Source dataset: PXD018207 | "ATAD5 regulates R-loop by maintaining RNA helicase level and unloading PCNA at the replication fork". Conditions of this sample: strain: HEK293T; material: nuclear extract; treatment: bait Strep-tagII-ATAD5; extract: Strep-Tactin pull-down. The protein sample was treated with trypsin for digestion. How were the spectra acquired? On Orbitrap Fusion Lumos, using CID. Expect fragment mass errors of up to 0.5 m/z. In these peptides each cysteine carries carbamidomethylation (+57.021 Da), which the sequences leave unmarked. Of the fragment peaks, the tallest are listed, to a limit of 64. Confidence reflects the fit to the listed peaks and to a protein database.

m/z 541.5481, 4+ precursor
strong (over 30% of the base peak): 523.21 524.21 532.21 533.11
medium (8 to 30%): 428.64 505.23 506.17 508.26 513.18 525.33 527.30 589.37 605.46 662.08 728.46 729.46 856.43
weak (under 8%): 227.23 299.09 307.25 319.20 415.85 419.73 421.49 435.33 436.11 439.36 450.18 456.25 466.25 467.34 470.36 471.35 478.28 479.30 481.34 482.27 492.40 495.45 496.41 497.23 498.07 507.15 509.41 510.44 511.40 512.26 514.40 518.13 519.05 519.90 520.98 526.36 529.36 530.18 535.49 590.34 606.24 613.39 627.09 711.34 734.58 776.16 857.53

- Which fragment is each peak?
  {"y3 +FRK": 450.18, "y4 +Y": 613.39, "y5 +D": 728.46, "b5": 589.37, "b9 2+": 505.23, "b11 2+ +SN": 605.46, "b12 2+ +I": 662.08, "b5 13C": 590.34, "y5 13C": 729.46}

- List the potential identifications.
  DRVFAPPKPSNILDYFRK (confident)